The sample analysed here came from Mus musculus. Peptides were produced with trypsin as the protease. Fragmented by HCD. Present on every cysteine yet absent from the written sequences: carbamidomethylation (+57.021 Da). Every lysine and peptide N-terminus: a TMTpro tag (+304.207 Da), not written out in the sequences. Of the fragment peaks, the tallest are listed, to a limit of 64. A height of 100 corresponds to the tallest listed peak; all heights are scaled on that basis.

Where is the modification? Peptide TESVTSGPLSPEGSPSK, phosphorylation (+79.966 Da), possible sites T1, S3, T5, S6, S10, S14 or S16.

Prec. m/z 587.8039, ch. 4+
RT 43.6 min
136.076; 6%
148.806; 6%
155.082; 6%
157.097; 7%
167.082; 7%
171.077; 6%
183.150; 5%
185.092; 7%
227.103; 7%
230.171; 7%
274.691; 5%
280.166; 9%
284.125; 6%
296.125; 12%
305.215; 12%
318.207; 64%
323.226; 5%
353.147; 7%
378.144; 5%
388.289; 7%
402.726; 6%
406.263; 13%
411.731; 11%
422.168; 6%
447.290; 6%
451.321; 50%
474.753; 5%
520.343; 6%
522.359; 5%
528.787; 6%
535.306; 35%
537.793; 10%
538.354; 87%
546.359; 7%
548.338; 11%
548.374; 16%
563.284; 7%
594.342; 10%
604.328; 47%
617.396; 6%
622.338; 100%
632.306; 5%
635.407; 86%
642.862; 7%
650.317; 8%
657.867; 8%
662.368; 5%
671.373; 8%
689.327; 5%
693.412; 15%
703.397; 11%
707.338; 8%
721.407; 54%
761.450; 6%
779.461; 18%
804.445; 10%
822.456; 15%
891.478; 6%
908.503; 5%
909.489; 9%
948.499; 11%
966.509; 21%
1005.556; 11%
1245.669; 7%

Site assignment: S10 (TESVTSGPLS(ph)PEGSPSK). What is seen for b6 at 909.489 and b7 at 966.509 fits S10 and does not fit S6. The evidence from y5 at 779.461, y6 at 908.503 and y7 at 1005.556 fits S10 and not S14. Supporting ion data: b5 at 822.456, b6 at 909.489 and b7 at 966.509. Fit: S10, not T5.

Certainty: high, 99%
What each peak is:
int GP 155.08
int SP-28 157.10
int SP-18 167.08
int SP 185.09
int PE 227.10
int PEG 284.13
cleaved tag 305.22
y3^2+ 318.21
int PLS(ph) 378.14
b1 406.26
y1 451.32
y2-18 520.34
b2 535.31
y8-98^2+ 537.79
y2 538.35
a3 594.34
b3-18 604.33
y3-18 617.40
b3 622.34
y3 635.41
y10-98^2+ 642.86
y11-98^2+ 671.37
a4 693.41
b4-18 703.40
b4 721.41
y5-18 761.45
y5 779.46
b5-18 804.45
b5 822.46
b6-18 891.48
y6 908.50
b6 909.49
b7-18 948.50
b7 966.51
y7 1005.56
b10-98 1245.67